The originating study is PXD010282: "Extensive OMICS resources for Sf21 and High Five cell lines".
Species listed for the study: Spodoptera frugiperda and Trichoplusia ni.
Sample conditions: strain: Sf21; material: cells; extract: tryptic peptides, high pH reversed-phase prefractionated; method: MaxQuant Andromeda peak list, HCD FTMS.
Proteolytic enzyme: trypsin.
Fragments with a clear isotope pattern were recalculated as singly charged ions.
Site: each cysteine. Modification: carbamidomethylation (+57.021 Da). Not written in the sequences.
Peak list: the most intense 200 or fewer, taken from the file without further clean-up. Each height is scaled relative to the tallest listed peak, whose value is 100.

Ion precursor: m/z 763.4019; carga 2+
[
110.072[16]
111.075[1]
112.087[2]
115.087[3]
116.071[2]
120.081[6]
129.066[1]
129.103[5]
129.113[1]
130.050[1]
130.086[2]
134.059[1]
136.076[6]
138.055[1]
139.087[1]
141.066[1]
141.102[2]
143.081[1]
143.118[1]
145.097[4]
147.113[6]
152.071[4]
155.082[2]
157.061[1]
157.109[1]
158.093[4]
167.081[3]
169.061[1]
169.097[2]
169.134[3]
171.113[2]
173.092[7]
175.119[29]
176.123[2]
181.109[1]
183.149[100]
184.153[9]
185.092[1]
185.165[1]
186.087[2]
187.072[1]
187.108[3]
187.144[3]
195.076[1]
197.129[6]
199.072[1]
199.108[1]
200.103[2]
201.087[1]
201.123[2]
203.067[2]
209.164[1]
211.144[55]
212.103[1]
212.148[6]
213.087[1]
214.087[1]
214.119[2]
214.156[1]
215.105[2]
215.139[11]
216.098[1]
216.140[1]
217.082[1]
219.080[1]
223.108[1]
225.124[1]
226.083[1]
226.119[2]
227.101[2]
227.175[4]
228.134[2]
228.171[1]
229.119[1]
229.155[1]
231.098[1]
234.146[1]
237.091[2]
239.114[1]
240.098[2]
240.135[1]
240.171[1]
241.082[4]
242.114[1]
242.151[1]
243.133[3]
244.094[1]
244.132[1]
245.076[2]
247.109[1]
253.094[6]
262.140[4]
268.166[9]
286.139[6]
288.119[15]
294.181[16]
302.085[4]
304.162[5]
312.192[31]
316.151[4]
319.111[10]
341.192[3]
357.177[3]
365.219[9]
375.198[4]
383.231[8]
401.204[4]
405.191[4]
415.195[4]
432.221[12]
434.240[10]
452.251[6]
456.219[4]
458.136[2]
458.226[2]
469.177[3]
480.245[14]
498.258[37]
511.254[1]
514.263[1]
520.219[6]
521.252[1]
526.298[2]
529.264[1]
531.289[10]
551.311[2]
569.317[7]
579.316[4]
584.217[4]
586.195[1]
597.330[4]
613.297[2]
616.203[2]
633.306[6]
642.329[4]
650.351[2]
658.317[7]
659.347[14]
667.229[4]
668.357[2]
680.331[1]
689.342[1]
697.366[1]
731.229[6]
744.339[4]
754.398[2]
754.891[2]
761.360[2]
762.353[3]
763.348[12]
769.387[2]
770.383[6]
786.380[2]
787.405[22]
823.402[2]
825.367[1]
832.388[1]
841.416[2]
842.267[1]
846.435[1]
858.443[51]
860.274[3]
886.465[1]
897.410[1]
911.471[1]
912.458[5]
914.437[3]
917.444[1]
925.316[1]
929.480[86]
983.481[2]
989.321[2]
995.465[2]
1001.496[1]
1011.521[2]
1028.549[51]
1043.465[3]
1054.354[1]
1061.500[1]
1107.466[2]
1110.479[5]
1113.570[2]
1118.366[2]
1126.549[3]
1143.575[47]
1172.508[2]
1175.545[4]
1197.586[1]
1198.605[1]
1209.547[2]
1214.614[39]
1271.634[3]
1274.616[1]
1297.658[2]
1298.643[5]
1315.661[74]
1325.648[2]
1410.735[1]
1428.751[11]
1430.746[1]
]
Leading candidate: PLTADVAAQQVQER [99%]
Mods: none; Error: -0.2 ppm; Intensity explained: 73%; Backbone bonds with an ion: 13 of 13; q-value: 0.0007; Precursor neutral mass: 1524.789 Da; Residues whose order the peaks leave open: none
Identified fragments:
m/z 112.087: imm. R-NH3
m/z 115.087: int. AA-CO
m/z 129.113: imm. R
m/z 143.081: int. AA
m/z 143.118: int. VA-CO
m/z 145.097: int. TA-CO
m/z 155.082: int. TA-H2O
m/z 157.109: y1-H2O
m/z 158.093: y1-NH3
m/z 171.113: int. VA
m/z 173.092: int. TA
m/z 175.119: y1
m/z 176.123: y1 13C
m/z 183.149: a2
m/z 184.153: a2 13C
m/z 187.072: int. AD
m/z 187.108: int. DV-CO
m/z 187.144: int. LT-CO
m/z 197.129: int. LT-H2O
m/z 200.103: int. AQ
m/z 211.144: b2
m/z 212.148: b2 13C
m/z 215.105: int. DV
m/z 215.139: int. LT
m/z 216.140: int. LT 13C
m/z 228.134: int. QV
m/z 242.151: int. VAA
m/z 286.139: int. ADV
m/z 288.119: int. TAD
m/z 294.181: b3-H2O
m/z 304.162: y2
m/z 312.192: b3
m/z 357.177: int. VQE
m/z 365.219: b4-H2O
m/z 383.231: b4
m/z 401.204: int. LTAD
m/z 415.195: y3-NH3
m/z 432.221: y3
m/z 480.245: b5-H2O
m/z 498.258: b5
m/z 514.263: y4-NH3
m/z 531.289: y4
m/z 579.316: b6-H2O
m/z 597.330: b6
m/z 650.351: b7-H2O
m/z 659.347: y5
m/z 668.357: b7
m/z 754.398: p-H2O^2
m/z 770.383: y6-NH3
m/z 787.405: y6
m/z 841.416: y7-NH3
m/z 858.443: y7
m/z 911.471: y8-H2O
m/z 912.458: y8-NH3
m/z 929.480: y8
m/z 1011.521: y9-NH3
m/z 1028.549: y9
m/z 1126.549: y10-NH3
m/z 1143.575: y10
m/z 1197.586: y11-NH3
m/z 1214.614: y11
m/z 1297.658: y12-H2O
m/z 1298.643: y12-NH3
m/z 1315.661: y12
m/z 1410.735: y13-H2O
m/z 1428.751: y13